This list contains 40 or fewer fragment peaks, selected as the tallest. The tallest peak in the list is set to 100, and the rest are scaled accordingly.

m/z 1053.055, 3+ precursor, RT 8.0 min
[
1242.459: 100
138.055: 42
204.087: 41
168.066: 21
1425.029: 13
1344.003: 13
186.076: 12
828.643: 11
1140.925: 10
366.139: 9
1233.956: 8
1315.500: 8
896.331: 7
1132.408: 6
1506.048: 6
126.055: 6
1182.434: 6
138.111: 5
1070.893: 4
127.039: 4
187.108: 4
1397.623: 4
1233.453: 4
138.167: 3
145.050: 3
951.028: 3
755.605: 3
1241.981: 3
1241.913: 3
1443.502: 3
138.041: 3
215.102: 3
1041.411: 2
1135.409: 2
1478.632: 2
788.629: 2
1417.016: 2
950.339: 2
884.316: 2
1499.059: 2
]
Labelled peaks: none
Best candidate: no reliable match
Precursor neutral mass: 3156.143 Da

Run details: organism=Homo sapiens. Sample conditions: material: colon biopsy tissue; clinical group: severe ulcerative colitis; treatment: none (no infliximab history). Protease used: trypsin. These are HCD spectra acquired on Orbitrap Exploris 480.